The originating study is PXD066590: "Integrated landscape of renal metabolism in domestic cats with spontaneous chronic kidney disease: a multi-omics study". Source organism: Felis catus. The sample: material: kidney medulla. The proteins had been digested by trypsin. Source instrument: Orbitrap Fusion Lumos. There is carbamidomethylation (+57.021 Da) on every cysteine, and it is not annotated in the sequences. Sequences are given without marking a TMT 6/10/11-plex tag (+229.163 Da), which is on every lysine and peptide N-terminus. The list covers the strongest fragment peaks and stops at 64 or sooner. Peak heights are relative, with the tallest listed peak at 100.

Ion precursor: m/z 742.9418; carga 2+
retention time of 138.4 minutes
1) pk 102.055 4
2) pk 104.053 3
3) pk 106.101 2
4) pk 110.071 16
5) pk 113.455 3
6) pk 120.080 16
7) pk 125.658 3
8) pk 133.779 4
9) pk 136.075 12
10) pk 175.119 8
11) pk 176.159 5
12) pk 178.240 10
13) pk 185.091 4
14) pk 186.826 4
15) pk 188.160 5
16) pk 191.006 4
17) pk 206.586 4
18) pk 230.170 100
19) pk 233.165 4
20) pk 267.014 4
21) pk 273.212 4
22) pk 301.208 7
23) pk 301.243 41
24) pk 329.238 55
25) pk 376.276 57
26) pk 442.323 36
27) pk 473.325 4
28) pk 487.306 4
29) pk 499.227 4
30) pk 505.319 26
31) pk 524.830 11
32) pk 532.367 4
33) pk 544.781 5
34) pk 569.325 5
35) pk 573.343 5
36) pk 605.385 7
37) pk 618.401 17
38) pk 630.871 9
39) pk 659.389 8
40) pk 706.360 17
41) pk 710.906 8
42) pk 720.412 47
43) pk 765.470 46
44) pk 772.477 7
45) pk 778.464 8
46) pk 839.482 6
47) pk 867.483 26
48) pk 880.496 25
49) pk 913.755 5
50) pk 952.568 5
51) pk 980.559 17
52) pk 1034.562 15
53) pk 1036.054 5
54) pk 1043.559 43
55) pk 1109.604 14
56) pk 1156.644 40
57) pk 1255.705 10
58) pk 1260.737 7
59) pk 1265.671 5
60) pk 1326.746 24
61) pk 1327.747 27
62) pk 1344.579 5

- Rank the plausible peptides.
  1. VIYDFIEK | 0.99

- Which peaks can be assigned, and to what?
  y1 at 376.28; y2 at 505.32; y3 at 618.40; y4 at 765.47; y5 at 880.50; y6 at 1043.56; y7 at 1156.64; b1 at 329.24; b2 at 442.32; b3 at 605.39; b4 at 720.41; b5 at 867.48; b6 at 980.56; b7 at 1109.60; y2-H2O at 487.31; a1 at 301.24; a5 at 839.48; a6 at 952.57; imm(E) at 102.06; imm(F) at 120.08; imm(Y) at 136.08; cleaved tag at 230.17

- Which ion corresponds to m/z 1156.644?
  m/z 1156.644 represents y7, namely the last 7 residues (IYDFIEK), charge 1+.

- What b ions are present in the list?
  b1, b2, b3, b4, b5, b6 and b7.